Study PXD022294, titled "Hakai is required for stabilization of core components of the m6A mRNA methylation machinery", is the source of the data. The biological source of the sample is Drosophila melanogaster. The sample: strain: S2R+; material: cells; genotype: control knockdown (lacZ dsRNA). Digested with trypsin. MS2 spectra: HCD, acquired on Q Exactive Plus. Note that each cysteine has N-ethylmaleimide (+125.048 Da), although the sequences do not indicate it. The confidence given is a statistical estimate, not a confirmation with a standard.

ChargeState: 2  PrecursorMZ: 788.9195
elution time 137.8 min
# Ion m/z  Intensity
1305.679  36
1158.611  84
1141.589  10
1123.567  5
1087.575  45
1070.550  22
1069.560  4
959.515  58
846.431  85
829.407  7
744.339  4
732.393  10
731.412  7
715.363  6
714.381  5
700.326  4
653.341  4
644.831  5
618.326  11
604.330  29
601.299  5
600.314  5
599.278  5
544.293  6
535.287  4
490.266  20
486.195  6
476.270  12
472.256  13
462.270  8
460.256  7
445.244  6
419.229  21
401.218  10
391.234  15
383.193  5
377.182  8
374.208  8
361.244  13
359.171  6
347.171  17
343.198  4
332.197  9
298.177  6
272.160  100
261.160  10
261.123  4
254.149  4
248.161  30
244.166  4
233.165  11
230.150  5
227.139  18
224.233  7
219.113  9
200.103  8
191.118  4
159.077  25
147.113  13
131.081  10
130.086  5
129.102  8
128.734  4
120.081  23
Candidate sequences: {"SALFAQINQGADITK": "99%"}
Modifications: none; Chemical formula: C69H113N19O23; Explained intensity: 90%; Backbone bonds with an ion: 12 of 14; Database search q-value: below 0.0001; Protein match: Adenylyl cyclase-associated protein (capt, Q9VPX6); Position in protein: 567-581; Measured neutral mass: 1575.824 Da; Order not fixed by the main ion series: S1-A2, G10-A11
Peak identities: 120.081 -> immonium F | 129.102 -> y1-H2O+ | 130.086 -> y1-NH3+ | 131.081 -> a2+ | 147.113 -> y1+ | 159.077 -> b2+ | 191.118 -> int(FA-CO) | 200.103 -> int(AQ) | 219.113 -> int(FA) | 230.150 -> y2-H2O+ | 233.165 -> int(LF-CO) | 244.166 -> a3+ | 248.161 -> y2+ | 254.149 -> b3-H2O+ | 261.160 -> int(LF) | 272.160 -> b3+ | 332.197 -> int(ALF) | 347.171 -> int(FAQ) | 361.244 -> y3+ | 391.234 -> a4+ | 401.218 -> b4-H2O+ | 419.229 -> b4+ | 460.256 -> int(LFAQ) | 462.270 -> a5+ | 472.256 -> b5-H2O+ | 476.270 -> y4+ | 490.266 -> b5+ | 535.287 -> y10-H2O++ | 544.293 -> y10++ | 600.314 -> b6-H2O+ | 601.299 -> b6-NH3+ | 604.330 -> y6+ | 618.326 -> b6+ | 644.831 -> y12-NH3++ | 653.341 -> y12++ | 714.381 -> b7-NH3+ | 715.363 -> y7-NH3+ | 731.412 -> b7+ | 732.393 -> y7+ | 829.407 -> y8-NH3+ | 846.431 -> y8+ | 959.515 -> y9+ | 1069.560 -> y10-H2O+ | 1070.550 -> y10-NH3+ | 1087.575 -> y10+ | 1141.589 -> y11-NH3+ | 1158.611 -> y11+ | 1305.679 -> y12+